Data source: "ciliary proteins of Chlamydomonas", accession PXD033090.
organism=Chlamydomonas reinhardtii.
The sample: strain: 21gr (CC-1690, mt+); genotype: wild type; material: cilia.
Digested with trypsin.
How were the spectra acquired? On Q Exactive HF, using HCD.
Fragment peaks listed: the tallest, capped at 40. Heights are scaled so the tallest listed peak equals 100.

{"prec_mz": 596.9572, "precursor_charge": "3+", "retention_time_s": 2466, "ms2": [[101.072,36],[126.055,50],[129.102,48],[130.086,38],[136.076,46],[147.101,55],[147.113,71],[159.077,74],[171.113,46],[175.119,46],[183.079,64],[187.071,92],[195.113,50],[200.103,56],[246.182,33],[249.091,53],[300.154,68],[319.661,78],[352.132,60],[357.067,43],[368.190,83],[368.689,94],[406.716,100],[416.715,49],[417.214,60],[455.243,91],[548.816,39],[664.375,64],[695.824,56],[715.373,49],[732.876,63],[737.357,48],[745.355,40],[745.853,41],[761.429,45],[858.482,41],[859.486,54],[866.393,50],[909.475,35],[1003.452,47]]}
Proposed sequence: DALVASTQHEAEYAQR
Estimated probability: 90%
Modifications: none | Molecular formula: C75H117N23O28 | Matched intensity: 29% | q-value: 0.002 | Protein match: Uncharacterized protein (CHLRE_04g225200v5, A0A2K3DUK2) | Residues: 501-516 | Measured neutral mass: 1787.850 Da | Order not shown by the fragments: D1-A2, A5-Q8, A11-Q15
Assigned peaks:
  175.119 y1
  737.357 y6
  866.393 y7
  1003.452 y8
  695.824 y12^2+
  745.355 y13^2+
  187.071 b2
  300.154 b3
  159.077 a2
  101.072 imm Q
  136.076 imm Y
  745.853 y13^2+ isotope